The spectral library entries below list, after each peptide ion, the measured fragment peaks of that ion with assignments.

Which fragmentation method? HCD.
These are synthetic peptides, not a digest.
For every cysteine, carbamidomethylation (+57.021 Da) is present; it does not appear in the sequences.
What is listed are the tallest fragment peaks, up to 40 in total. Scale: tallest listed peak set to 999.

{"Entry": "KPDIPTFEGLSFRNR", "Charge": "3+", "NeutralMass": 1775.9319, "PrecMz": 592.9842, "m_z": [120.081, 129.102, 171.113, 175.119, 181.097, 185.092, 199.108, 201.123, 209.128, 213.087, 225.171, 226.154, 289.162, 306.145, 323.171, 326.171, 341.181, 425.238, 426.276, 454.265, 475.218, 563.293, 613.818, 640.330, 653.338, 653.834, 662.343, 710.378, 718.886, 776.400, 816.416, 824.926, 832.443, 849.468, 961.485, 1108.554, 1167.583, 1209.602, 1306.659, 1323.679], "I": [81, 142, 61, 90, 40, 87, 72, 50, 46, 538, 44, 67, 39, 38, 84, 97, 52, 142, 37, 41, 46, 51, 82, 38, 83, 179, 999, 64, 481, 133, 46, 277, 95, 61, 48, 51, 47, 42, 63, 40], "assignment": ["imm. F", "", "int GL", "y1", "int PT-H2O", "int PD-CO", "int PT", "int LS", "b2-NH3", "int PD", "", "b2", "y2", "", "b3-H2O", "int PDI", "b3", "y7^2", "", "b4", "int PTFE", "y9^2", "y10^2", "", "y11-H2O^2", "y11-NH3^2", "y11^2", "y12-NH3^2", "y12^2", "y13^2", "y14-NH3^2", "y14^2", "y7-NH3", "y7", "y8-NH3", "y9-NH3", "", "y10-NH3", "y11-NH3", "y11"]}
Confidence: 99%

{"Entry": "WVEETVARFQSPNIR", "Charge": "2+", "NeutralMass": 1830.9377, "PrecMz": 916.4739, "m_z": [129.101, 159.090, 175.120, 241.133, 258.160, 262.078, 286.153, 288.783, 482.266, 499.221, 542.045, 544.243, 600.370, 644.863, 709.380, 714.391, 831.400, 852.448, 861.462, 894.453, 894.972, 898.464, 899.452, 901.464, 907.457, 907.965, 908.449, 922.284, 971.498, 1000.543, 1071.574, 1170.636, 1246.617, 1271.704, 1333.662, 1529.777, 1629.869, 1630.852, 1657.844, 1768.525], "I": [332, 215, 825, 179, 842, 191, 303, 188, 217, 180, 182, 180, 177, 762, 634, 212, 744, 178, 308, 283, 202, 286, 247, 449, 645, 999, 370, 177, 251, 199, 390, 298, 186, 263, 429, 378, 263, 194, 219, 186], "assignment": ["", "imm. W", "y1", "", "a2", "", "b2", "", "", "", "", "b4", "", "y11^2", "y12^2", "y6", "", "", "y7", "", "", "", "", "", "", "parent-NH3^2", "", "", "b8", "y8-NH3", "y9-NH3", "y10-NH3", "b10", "y11-NH3", "b11", "y13-NH3", "", "", "b14", ""]}
Confidence: 99%

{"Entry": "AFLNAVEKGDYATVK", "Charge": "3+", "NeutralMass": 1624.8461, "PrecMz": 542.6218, "m_z": [120.081, 129.102, 130.086, 136.076, 147.113, 158.092, 186.087, 191.118, 219.113, 228.134, 233.164, 240.134, 246.181, 261.159, 285.155, 299.171, 347.229, 353.219, 418.266, 441.239, 462.266, 496.756, 505.760, 555.295, 581.329, 590.813, 638.831, 639.324, 647.835, 653.320, 695.374, 695.871, 704.377, 735.364, 753.377, 777.910, 778.413, 881.471, 1010.514, 1109.578], "I": [878, 207, 77, 68, 179, 50, 93, 999, 382, 185, 118, 74, 105, 41, 88, 238, 63, 39, 38, 58, 49, 63, 44, 122, 129, 217, 61, 114, 403, 39, 66, 84, 663, 42, 251, 80, 96, 142, 200, 69], "assignment": ["imm. F", "y1-H2O", "y1-NH3", "imm. Y", "y1", "int NA-CO", "int NA", "a2", "b2", "int LN", "int FL-CO", "", "y2", "int FL", "int NAV", "int LNA", "y3", "", "y4", "y8^2", "", "y9-H2O^2", "y9^2", "y10^2", "y5", "y11^2", "y12-H2O^2", "y12-NH3^2", "y12^2", "", "y13-H2O^2", "y13-H2O^2 M+1", "y13^2", "y7-H2O", "y7", "y14^2", "y14^2 M+1", "y8", "y9", "y10"]}
Confidence: 99%

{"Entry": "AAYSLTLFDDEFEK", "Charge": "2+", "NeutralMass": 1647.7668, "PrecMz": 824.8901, "m_z": [115.086, 120.080, 129.102, 130.086, 136.076, 143.081, 147.113, 175.118, 197.127, 215.138, 233.091, 251.102, 254.149, 258.145, 261.124, 276.154, 284.160, 304.127, 306.145, 325.188, 346.175, 375.163, 393.174, 423.222, 488.250, 507.169, 552.267, 589.298, 667.288, 782.321, 784.955, 792.429, 796.414, 815.399, 815.922, 929.385, 1042.471, 1143.520, 1256.602, 1343.635], "I": [110, 147, 327, 77, 999, 129, 193, 126, 86, 107, 107, 128, 155, 95, 76, 117, 120, 94, 138, 195, 87, 283, 143, 238, 70, 98, 236, 90, 267, 288, 79, 119, 70, 130, 88, 667, 495, 809, 205, 257], "assignment": ["a2", "imm. F", "y1-H2O", "y1-NH3", "imm. Y", "b2", "y1", "", "int LT-H2O", "int LT", "int YS-H2O", "int YS", "", "y2-H2O", "", "y2", "", "", "b3", "", "", "b4-H2O", "b4", "y3", "b5-H2O", "int FDDE", "y4", "b6-H2O", "y5", "y6", "", "", "", "", "", "y7", "y8", "y9", "y10", "y11"]}
Confidence: 99%